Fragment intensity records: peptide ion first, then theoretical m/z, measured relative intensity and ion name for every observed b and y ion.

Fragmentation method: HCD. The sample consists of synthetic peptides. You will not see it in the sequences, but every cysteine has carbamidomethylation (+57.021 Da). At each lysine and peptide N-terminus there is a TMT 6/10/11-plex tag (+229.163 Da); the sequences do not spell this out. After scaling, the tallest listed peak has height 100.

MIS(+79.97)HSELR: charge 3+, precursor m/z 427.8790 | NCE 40
-----
175.119 : 78 y(1);
288.203 : 80 y(2);
321.172 : 4 y(5)++;
361.211 : 95 b(1);
417.246 : 25 y(3);
474.295 : 29 b(2);
504.278 : 100 y(4);
641.337 : 5 y(5)
-----

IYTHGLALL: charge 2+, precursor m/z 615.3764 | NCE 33
-----
245.186 : 3 y(2);
372.716 : 14 b(4)++;
401.226 : 82 b(5)++;
457.768 : 59 b(6)++;
493.287 : 100 b(7)++;
506.318 : 1 b(2);
549.829 : 9 b(8)++;
607.365 : 5 b(3);
744.424 : 3 b(4);
801.446 : 2 b(5);
914.530 : 1 b(6);
985.567 : 1 b(7)
-----

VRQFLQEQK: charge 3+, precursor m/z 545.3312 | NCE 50
-----
243.174 : 68 b(2)++;
307.203 : 34 b(3)++;
329.239 : 68 b(1);
376.276 : 92 y(1);
380.737 : 26 b(4)++;
437.279 : 13 b(5)++;
485.340 : 100 b(2);
501.308 : 19 b(6)++;
504.334 : 47 y(2);
565.830 : 6 b(7)++;
613.398 : 13 b(3);
629.859 : 2 b(8)++;
633.377 : 30 y(3);
760.467 : 19 b(4);
761.435 : 17 y(4);
873.551 : 19 b(5);
1001.609 : 6 b(6);
1021.588 : 2 y(6);
1130.652 : 6 b(7);
1258.711 : 2 b(8)
-----

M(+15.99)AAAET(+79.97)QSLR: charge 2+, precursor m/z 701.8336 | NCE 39
-----
175.119 : 100 y(1);
288.203 : 21 y(2);
375.235 : 26 y(3);
377.206 : 23 b(1);
448.243 : 10 b(2);
503.294 : 57 y(4);
519.280 : 15 b(3);
590.317 : 13 b(4);
719.360 : 11 b(5);
1026.462 : 3 y(9)
-----

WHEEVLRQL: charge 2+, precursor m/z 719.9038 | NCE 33
-----
260.160 : 10 y(2);
406.200 : 33 b(4)++;
416.250 : 84 b(1);
455.735 : 45 b(5)++;
512.277 : 30 b(6)++;
529.346 : 10 y(4);
553.308 : 35 b(2);
590.327 : 100 b(7)++;
628.414 : 27 y(5);
654.357 : 53 b(8)++;
682.351 : 30 b(3);
757.457 : 30 y(6);
811.394 : 36 b(4);
886.499 : 34 y(7);
910.462 : 36 b(5);
1023.546 : 99 b(6)
-----

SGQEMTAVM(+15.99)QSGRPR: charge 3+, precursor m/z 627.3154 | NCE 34
-----
175.119 : 45 y(1);
214.640 : 6 y(3)++;
272.172 : 64 y(2);
286.667 : 9 y(5)++;
317.202 : 11 b(1);
350.696 : 20 y(6)++;
424.214 : 20 y(7)++;
473.748 : 8 y(8)++;
485.294 : 19 y(4);
502.282 : 27 b(3);
509.267 : 11 y(9)++;
559.790 : 9 y(10)++;
572.326 : 27 y(5);
625.311 : 30 y(11)++;
631.325 : 100 b(4);
700.385 : 20 y(6);
762.365 : 44 b(5);
782.372 : 9 y(14)++;
804.887 : 41 b(13)++;
847.420 : 11 y(7);
853.414 : 17 b(14)++;
863.413 : 83 b(6);
934.450 : 64 b(7);
1033.519 : 19 b(8)
-----

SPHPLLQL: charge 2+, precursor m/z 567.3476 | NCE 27
-----
132.102 : 2 y(1);
260.160 : 13 y(2);
317.202 : 2 b(1);
324.687 : 7 b(4)++;
373.245 : 11 y(3);
381.229 : 56 b(5)++;
437.771 : 76 b(6)++;
501.800 : 100 b(7)++;
551.314 : 63 b(3);
583.381 : 29 y(5);
761.451 : 16 b(5);
817.493 : 1 y(7);
874.535 : 16 b(6)
-----

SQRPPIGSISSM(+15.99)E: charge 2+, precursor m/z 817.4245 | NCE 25
-----
148.060 : 6 y(1);
295.096 : 31 y(2);
317.202 : 22 b(1);
382.128 : 18 y(3);
445.261 : 13 b(2);
454.779 : 11 b(6)++;
469.160 : 27 y(4);
583.348 : 37 b(9)++;
601.362 : 71 b(3);
626.864 : 38 b(10)++;
670.380 : 50 b(11)++;
726.297 : 13 y(7);
743.898 : 100 b(12)++;
908.552 : 21 b(6);
1033.487 : 54 y(10);
1052.605 : 6 b(8);
1165.689 : 29 b(9);
1252.721 : 16 b(10);
1339.753 : 15 b(11)
-----